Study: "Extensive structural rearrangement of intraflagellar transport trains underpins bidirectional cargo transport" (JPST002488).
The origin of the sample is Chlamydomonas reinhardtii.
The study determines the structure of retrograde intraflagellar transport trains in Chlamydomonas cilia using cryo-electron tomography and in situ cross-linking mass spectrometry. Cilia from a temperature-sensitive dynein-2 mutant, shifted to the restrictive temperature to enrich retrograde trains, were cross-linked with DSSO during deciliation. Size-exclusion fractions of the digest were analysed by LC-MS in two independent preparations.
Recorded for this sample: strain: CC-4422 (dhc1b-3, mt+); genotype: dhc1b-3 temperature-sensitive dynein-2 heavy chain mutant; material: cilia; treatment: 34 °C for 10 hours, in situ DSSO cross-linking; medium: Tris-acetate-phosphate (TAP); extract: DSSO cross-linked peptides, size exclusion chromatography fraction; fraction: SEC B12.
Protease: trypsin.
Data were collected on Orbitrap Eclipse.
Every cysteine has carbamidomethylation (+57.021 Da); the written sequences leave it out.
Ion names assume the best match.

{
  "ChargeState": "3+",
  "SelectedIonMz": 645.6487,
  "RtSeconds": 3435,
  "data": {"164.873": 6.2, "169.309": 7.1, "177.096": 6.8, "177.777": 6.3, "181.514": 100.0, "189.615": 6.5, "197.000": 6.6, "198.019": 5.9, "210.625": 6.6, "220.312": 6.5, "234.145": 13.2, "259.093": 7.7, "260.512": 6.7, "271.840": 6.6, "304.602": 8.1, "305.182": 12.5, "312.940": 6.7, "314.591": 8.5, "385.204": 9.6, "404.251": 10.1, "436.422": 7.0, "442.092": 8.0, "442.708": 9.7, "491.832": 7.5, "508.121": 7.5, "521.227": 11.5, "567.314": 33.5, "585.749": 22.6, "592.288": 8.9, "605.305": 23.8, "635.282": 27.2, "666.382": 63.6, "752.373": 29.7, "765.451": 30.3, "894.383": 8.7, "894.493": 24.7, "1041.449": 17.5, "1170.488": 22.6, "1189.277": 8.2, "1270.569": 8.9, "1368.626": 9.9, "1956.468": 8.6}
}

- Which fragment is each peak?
  * 666.382 = y6
* 567.314 = y5
* 765.451 = y7
* 752.373 = b6
* 635.282 = b10++
* 894.493 = y8
* 605.305 = b5
* 585.749 = b9++
* 1170.488 = b9
* 1041.449 = b8
* 234.145 = y2
* 305.182 = y3
* 521.227 = b8++
* 404.251 = y4
* 1368.626 = b11
* 592.288 = y10++
* 259.093 = int. EE

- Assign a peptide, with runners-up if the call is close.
  FSRDVFCEEVVYVASK - 0.99